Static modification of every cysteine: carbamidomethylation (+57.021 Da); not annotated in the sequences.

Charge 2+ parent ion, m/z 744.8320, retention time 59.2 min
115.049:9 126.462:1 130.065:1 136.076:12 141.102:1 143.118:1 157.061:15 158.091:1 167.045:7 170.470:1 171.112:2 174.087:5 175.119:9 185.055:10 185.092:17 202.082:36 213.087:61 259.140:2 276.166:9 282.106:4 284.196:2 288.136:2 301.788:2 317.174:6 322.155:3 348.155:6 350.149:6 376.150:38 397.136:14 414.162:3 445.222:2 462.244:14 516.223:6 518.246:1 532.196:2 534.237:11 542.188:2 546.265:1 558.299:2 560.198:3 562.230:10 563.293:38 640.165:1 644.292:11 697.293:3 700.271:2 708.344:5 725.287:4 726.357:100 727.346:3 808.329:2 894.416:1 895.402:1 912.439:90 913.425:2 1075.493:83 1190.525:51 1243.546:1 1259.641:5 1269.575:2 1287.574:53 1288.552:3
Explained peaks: y1 at 175.119 | y2 at 276.166 | y3 at 462.244 | y4 at 563.293 | y5 at 726.357 | y6 at 912.439 | y7 at 1075.493 | y8 at 1190.525 | y9 at 1287.574 | y9++ at 644.292 | b2 at 202.082 | b4 at 414.162 | y1-NH3 at 158.091 | y2-NH3 at 259.140 | y3-NH3 at 445.222 | y4-NH3 at 546.265 | y5-H2O at 708.344 | y6-H2O at 894.416 | y6-NH3 at 895.402 | y9-H2O at 1269.575 | b2-NH3 at 185.055 | b3-NH3 at 282.106 | b4-NH3 at 397.136 | b5-NH3 at 560.198 | a2 at 174.087 | internal-PD-CO at 185.092 | internal-PD at 213.087 | internal-TW at 288.136 | internal-YW-CO at 322.155 | internal-YW at 350.149 | internal-PDY at 376.150 | internal-PDYW at 562.230 | imm Y at 136.076
Shortlist: {"SNPDYWYTWTR": "very high, 99%"}
Monoisotopic mass: 1487.6470 Da | Bonds covered: 9 of 10 | Protein match: Glucoamylase (SMACR_06215, A0A8S8ZMJ2) | Residues: 115-125 | Observed mass: 1487.649 Da

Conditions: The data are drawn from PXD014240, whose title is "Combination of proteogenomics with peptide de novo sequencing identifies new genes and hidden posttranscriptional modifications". This one is from Sordaria macrospora. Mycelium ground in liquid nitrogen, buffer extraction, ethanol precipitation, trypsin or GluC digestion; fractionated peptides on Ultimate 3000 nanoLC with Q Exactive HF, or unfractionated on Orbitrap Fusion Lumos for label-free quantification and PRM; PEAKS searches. Protein digestion was performed with trypsin.